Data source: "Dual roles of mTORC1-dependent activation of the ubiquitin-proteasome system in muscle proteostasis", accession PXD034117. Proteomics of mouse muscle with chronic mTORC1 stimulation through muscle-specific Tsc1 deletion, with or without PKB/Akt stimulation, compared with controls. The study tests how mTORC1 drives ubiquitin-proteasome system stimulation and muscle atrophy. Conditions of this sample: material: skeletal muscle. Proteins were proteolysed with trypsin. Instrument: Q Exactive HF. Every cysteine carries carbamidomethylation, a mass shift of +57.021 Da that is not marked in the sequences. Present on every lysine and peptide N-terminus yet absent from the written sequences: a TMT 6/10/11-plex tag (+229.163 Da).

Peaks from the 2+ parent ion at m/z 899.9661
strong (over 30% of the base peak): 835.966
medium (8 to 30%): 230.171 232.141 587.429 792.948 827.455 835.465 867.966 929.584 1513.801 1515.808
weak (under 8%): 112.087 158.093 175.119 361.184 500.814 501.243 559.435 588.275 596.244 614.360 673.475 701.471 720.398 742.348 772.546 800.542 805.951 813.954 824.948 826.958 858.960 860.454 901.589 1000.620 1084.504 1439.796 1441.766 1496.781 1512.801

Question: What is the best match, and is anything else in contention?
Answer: KNVEAM[Oxidation]SGM[Oxidation]EGR - confident

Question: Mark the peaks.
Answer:
175.12	y1
232.14	y2
361.18	y3
587.43	b1
701.47	b2
800.54	b3
929.58	b4
1000.62	b5
158.09	y1-17
501.24	y5-64
588.28	y6-64
559.44	a1
673.48	a2
772.55	a3
901.59	a4
867.97	parent-64(2+)
112.09	R-17 immonium
230.17	whole tag

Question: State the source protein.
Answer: Troponin I, slow skeletal muscle (Tnni1, Q9WUZ5), residues 163 to 174.

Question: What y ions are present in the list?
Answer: y1, y2 and y3.